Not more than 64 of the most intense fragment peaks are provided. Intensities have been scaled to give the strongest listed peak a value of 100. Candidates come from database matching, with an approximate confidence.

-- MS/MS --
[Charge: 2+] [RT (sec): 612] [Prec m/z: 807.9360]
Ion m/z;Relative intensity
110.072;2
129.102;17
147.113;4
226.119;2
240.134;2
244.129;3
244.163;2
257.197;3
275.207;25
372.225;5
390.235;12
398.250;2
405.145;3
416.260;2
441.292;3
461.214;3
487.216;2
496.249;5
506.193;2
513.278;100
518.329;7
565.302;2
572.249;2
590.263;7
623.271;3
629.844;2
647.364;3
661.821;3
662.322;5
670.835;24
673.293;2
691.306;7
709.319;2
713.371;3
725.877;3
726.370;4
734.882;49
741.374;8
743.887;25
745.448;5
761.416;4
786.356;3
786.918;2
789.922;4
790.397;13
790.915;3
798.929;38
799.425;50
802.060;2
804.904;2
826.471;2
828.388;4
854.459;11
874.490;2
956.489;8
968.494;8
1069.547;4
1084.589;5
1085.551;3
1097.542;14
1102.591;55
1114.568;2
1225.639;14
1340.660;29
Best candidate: RLQDPMLNEKDKK (prob. 99%)
Monoisotopic mass: 1613.8559 Da
Explained intensity: 80%
Bond coverage: 9 of 12
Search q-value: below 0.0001
Protein match: Outer membrane chaperone Skp (OmpH) (Amuc_0405, B2UND1)
Residues: 79-91
Organism: Akkermansia muciniphila
Observed mass: 1613.857 Da
Order taken from the database: R1-Q3, P5-M6
Ion assignments: 147.113 is y1 | 275.207 is y2 | 390.235 is y3 | 518.329 is y4 | 647.364 is y5 | 761.416 is y6 | 874.490 is y7 | 1102.591 is y9 | 398.250 is b3 | 513.278 is b4 | 741.374 is b6 | 854.459 is b7 | 968.494 is b8 | 1097.542 is b9 | 1225.639 is b10 | 1340.660 is b11 | 670.835 is b11^2 | 734.882 is b12^2 | 129.102 is y1-18 | 257.197 is y2-18 | 372.225 is y3-18 | 1084.589 is y9-18 | 496.249 is b4-17 | 661.821 is b11-18^2 | 662.322 is b11-17^2 | 725.877 is b12-18^2 | 726.370 is b12-17^2 | 713.371 is a6 | 1069.547 is a9 | 798.929 is p-18^2 | 799.425 is p-17^2 | 244.129 is internal KD | 487.216 is internal NEKD

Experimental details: Organism: Akkermansia muciniphila ATCC BAA-835. Protease: trypsin. Mass spectrometer Orbitrap Exploris 480, fragmentation HCD.